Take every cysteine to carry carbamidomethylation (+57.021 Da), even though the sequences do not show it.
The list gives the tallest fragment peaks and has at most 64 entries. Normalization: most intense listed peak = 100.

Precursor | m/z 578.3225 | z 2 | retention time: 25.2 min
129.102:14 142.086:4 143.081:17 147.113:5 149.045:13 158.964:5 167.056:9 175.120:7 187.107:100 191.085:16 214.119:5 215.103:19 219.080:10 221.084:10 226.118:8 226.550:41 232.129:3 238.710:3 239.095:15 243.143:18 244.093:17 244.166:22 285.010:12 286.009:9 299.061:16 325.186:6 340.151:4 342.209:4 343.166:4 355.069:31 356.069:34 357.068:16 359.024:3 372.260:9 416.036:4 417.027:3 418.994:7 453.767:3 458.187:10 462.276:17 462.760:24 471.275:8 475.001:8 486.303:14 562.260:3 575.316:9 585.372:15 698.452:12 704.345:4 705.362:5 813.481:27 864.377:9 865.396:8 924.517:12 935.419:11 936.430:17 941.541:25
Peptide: DVQDLVNKPK
How sure: 99%
Theoretical neutral mass: 1154.6295 Da | Precursor error: +0.8 ppm | Share of listed intensity explained: 47% | Bond coverage: 8 of 9 | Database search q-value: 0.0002 | Protein match: Linoleate diol synthase (FOMPIDRAFT_99109, S8FQU7) | Residues whose order the peaks leave open: D1-V2
Identified fragments: y1-H2O at 129.10; y1 at 147.11; a2 at 187.11; internal VN at 214.12; b2 at 215.10; internal NK at 243.14; internal QD at 244.09; y2 at 244.17; b3 at 343.17; y3 at 372.26; b4 at 458.19; y8-NH3^2 at 462.76; y8^2 at 471.28; y4 at 486.30; y5 at 585.37; y6 at 698.45; y7 at 813.48; y8-NH3 at 924.52; y8 at 941.54

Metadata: Sample source (organism): Fomitopsis pinicola. Protease for the digest: trypsin. The peptides were measured on Orbitrap Exploris 480.